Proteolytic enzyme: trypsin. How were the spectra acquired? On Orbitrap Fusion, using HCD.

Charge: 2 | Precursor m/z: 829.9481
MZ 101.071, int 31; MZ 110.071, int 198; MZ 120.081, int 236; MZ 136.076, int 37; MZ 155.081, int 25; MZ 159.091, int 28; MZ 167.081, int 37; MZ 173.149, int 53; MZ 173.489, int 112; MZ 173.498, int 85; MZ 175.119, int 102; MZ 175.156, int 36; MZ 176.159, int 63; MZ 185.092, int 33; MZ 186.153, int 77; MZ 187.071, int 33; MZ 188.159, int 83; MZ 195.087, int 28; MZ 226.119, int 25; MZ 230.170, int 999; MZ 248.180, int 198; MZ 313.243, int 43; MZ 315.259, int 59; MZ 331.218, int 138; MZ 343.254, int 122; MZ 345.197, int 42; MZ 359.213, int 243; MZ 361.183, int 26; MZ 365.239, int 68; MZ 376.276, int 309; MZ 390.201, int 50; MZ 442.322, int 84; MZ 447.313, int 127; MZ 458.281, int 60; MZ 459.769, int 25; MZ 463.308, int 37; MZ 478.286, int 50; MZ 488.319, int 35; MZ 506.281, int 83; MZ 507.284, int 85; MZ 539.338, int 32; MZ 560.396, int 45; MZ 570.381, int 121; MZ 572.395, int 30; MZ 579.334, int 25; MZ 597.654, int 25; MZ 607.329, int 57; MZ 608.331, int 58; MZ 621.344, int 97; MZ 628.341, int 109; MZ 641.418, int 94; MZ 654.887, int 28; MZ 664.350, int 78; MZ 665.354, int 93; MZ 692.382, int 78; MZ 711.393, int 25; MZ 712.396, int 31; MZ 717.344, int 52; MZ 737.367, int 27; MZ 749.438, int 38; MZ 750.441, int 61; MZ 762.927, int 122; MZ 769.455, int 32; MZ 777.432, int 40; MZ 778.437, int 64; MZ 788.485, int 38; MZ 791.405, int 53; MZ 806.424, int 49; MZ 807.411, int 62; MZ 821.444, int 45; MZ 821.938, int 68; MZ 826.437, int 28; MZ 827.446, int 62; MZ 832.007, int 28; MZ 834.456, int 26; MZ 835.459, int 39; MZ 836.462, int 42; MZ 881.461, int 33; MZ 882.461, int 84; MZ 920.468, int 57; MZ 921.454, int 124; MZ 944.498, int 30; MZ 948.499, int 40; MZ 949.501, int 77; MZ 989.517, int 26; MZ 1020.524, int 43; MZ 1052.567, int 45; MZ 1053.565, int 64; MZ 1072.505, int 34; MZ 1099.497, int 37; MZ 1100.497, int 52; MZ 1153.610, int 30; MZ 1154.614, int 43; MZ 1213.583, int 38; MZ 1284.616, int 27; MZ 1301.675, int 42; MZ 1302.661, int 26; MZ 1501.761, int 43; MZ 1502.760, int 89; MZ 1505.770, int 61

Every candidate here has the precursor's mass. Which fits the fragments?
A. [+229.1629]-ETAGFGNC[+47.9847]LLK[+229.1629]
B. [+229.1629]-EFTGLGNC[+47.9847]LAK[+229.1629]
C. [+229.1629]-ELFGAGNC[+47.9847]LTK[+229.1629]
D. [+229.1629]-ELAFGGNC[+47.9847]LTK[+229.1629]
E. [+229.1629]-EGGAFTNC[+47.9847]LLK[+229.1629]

Option: B; peptide: [+229.1629]-EFTGLGNC[+47.9847]LAK[+229.1629].

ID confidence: fairly confident, 90%
Annotation:
ion	m/z
y1 +K[+229.1629]	376.276
y2 +A	447.313
y3 +L	560.396
y4 +C[+47.9847]	711.393
y6 +GN	882.461
y8 +GL	1052.567
y9 +T	1153.610
b1 +[+229.1629]-E	359.213
b2 +F	506.281
b3 +T	607.329
b4 +G	664.350
b5 +L	777.432
b6 +G	834.456
b7 +N	948.499
b8 +C[+47.9847]	1099.497
a1	331.218
a2	478.286
a3	579.334
a5	749.438
immonium F	120.081
cleaved tag	230.170
y9 13C	1154.614